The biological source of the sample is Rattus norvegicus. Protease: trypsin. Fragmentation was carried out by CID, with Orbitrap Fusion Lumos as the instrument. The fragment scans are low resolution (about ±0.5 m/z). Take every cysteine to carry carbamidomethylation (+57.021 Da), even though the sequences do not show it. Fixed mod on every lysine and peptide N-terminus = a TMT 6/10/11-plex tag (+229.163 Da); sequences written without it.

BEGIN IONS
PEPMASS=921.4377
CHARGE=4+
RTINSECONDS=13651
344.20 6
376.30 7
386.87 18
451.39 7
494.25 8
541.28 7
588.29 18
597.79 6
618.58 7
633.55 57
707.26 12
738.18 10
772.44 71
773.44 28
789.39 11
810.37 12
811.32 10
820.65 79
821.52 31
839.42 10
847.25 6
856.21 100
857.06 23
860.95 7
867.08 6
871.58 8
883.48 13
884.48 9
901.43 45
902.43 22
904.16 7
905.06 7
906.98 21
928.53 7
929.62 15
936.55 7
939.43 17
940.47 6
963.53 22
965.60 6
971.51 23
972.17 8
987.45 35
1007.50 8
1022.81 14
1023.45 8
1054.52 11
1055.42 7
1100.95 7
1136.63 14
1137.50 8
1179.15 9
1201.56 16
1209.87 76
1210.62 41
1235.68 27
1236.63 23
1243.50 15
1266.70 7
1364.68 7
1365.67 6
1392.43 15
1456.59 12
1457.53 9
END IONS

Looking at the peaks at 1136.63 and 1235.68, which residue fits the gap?
Gap: 99.05 | Match: valine (V) | Residue mass: 99.07

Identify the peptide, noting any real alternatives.
NPANYFAEVEQM[Oxidation]AFDPSNM[Oxidation]PPGIEPSPDK, probability 0.99

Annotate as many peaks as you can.
344.20: b1; 376.30: y1; 386.87: y5^2; 451.39: y6^2; 494.25: b3-18; 588.29: y3; 633.55: y10^2; 772.44: y5; 773.44: y5+i; 789.39: b5; 820.65: b12^2; 856.21: y14^2; 883.48: y6-18; 901.43: y6; 902.43: y6+i; 929.62: b14^2; 936.55: b6; 987.45: y16^2 or b15^2; 1007.50: b7; 1022.81: y17^2; 1054.52: y8-17; 1055.42: y8-17+i; 1136.63: b8; 1137.50: b8+i; 1209.87: b19^2; 1235.68: b9; 1236.63: b9+i; 1364.68: b10; 1365.67: b10+i; 1456.59: b24^2